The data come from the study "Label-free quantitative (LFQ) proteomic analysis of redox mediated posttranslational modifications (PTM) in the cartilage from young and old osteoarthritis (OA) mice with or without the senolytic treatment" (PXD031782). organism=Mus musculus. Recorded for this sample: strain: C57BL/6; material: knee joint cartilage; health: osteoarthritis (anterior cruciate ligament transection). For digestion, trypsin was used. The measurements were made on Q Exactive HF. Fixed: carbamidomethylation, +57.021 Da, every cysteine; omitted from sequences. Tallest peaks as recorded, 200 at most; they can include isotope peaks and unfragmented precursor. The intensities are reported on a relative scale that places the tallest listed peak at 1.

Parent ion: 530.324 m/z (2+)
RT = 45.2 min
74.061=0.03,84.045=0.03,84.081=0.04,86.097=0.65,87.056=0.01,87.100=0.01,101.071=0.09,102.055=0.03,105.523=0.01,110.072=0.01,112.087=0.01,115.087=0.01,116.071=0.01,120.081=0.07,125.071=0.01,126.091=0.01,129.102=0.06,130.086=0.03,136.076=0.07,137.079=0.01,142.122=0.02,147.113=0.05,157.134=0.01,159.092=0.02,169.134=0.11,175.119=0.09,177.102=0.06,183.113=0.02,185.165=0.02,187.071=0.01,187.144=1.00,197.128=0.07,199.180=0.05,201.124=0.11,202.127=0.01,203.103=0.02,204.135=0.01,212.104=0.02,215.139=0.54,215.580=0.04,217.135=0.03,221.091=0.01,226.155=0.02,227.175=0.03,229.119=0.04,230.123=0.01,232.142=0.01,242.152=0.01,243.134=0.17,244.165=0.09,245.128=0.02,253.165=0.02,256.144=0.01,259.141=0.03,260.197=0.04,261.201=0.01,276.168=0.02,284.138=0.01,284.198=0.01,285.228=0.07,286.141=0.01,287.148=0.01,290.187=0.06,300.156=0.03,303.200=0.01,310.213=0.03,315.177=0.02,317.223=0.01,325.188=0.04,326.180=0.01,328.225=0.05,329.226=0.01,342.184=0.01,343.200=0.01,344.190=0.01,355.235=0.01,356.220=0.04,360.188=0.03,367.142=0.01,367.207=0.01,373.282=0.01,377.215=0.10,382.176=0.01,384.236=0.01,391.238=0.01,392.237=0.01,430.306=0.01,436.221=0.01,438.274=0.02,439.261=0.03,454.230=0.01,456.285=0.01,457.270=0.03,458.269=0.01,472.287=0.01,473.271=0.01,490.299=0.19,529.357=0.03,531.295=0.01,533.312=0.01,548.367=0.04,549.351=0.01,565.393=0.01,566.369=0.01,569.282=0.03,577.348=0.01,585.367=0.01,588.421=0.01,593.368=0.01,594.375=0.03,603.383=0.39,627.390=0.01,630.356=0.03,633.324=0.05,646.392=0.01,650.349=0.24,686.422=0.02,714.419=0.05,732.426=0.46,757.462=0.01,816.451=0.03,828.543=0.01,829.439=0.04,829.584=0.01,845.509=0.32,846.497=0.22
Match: TLIEILTTR, probability 99%
PTMs: none | Theoretical neutral mass: 1058.6336 Da | Bond coverage: 7 of 8 | Protein match: Annexin A1 (Anxa1, P10107) | Protein positions: 136-144 | Species: Mus musculus | Peptide ends: one end was not made by the enzyme | Order not fixed by the main ion series: T1-L2
Fragment assignments:
- y1+, 175.119
- y2+, 276.168
- y3+, 377.215
- y4+, 490.299
- y5+, 603.383
- y6+, 732.426
- y7+, 845.509
- b2+, 215.139
- b3+, 328.225
- b4+, 457.270
- y2-NH3+, 259.141
- y3-NH3+, 360.188
- y4-H2O+, 472.287
- y4-NH3+, 473.271
- y5-H2O+, 585.367
- y6-H2O+, 714.419
- b2-H2O+, 197.128
- b3-H2O+, 310.213
- a1+, 74.061
- a2+, 187.144
- internal LI-CO, 199.180
- internal TT, 203.103
- internal LI, 227.175
- internal IE, 243.134
- internal LIE, 356.220
- Imm-E-H2O, 84.045
- Imm-L/I, 86.097
- Imm-E, 102.055
- Imm-R-NH3, 112.087
- Imm-L/I iso1, 87.100
- b3+ iso1, 329.226
- b4+ iso1, 458.269